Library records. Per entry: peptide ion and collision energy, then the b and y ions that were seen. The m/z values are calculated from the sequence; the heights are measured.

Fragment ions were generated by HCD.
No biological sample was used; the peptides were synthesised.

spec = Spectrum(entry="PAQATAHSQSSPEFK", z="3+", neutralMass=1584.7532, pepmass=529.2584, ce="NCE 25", mass_to_charge=np.array([147.113,169.097,294.181,297.156,339.172,368.193,382.688,423.224,446.717,455.219,469.241,490.233,520.277,523.749,533.749,540.278,559.267,582.276,609.791,645.310,646.797,677.337,694.341,709.339,720.331,744.857,822.399,892.427,909.431,1046.490,1066.491,1292.587]), h=np.array([0.191,0.697,0.716,0.319,0.297,0.084,0.131,0.011,0.121,0.029,0.042,0.044,0.176,0.137,0.082,0.072,0.079,0.038,0.191,0.592,0.450,0.041,0.107,0.981,0.035,1.000,0.069,0.019,0.172,0.024,0.033,0.011]), annotation=["y1","b2","y2","b3","b7++","b4","b8++","y3","b9++","y8++","b5","b10++","y4","y9++","b11++","b6","y10++","b12++","y11++","y12++","b13++","b7","y6","y13++","b14++","y14++","y7","b9","y8","y9","b11","b13"])

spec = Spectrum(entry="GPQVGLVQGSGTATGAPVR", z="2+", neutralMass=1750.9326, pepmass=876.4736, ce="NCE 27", mass_to_charge=np.array([155.081,175.119,283.140,371.240,382.208,439.230,442.277,499.299,552.314,600.346,651.382,671.383,685.873,772.431,779.441,829.453,836.462,916.485,923.495,973.506,1081.564,1101.565,1253.648,1370.739,1381.707]), h=np.array([0.017,0.093,0.160,0.333,0.575,0.027,0.026,0.143,0.078,0.131,0.229,0.084,0.028,0.059,0.178,0.194,0.032,0.182,0.053,1.000,0.036,0.640,0.043,0.381,0.073]), annotation=["b2","y1","b3","y3","b4","b5","y4","y5","b6","y6","b7","y7","y15++","y8","b8","y9","b9","y10","b10","y11","b12","y12","b14","y15","b16"])

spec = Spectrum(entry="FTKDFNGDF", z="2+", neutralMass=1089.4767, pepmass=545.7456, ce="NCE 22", mass_to_charge=np.array([166.086,249.123,281.113,320.160,338.135,377.182,405.693,452.178,463.206,492.245,599.246,639.314,714.273,753.357,810.378,842.368,925.405,943.416]), h=np.array([0.955,0.264,0.208,0.125,0.080,0.028,0.020,0.023,0.748,0.042,0.023,0.097,0.029,0.176,0.143,0.434,1.000,0.216]), annotation=["y1","b2","y2","b5++","y3","b6++","b7++","y4","b8++","b4","y5","b5","y6","b6","b7","y7","b8","y8"])

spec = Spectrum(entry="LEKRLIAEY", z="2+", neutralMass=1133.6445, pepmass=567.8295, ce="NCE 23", mass_to_charge=np.array([182.081,243.134,311.124,377.253,382.161,412.771,446.766,477.293,640.414,753.498,764.430,824.535,892.525,953.578]), h=np.array([0.204,0.123,0.099,0.027,0.121,0.040,0.566,1.000,0.065,0.349,0.069,0.295,0.177,0.217]), annotation=["y1","b2","y2","b6++","y3","b7++","y7++","b8++","b5","b6","y6","b7","y7","b8"])

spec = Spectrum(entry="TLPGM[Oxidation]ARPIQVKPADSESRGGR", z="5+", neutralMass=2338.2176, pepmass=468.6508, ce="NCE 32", mass_to_charge=np.array([175.119,215.139,266.651,289.162,344.500,374.688,387.199,432.202,467.720,469.271,516.247,516.249,580.294,584.987,608.666,629.829,657.678,676.685,798.926,1031.486]), h=np.array([0.017,0.126,0.179,0.015,0.077,0.275,0.034,0.034,0.060,0.116,1.000,1.000,0.095,0.018,0.059,0.077,0.049,0.177,0.012,0.008]), annotation=["y1","b2","y5++","y3","y10+++","y7++","y11+++","y8++","y9++","b13+++","y10++","b5","y11++","y16+++","y17+++","y12++","y18+++","y19+++","y15++","y10"])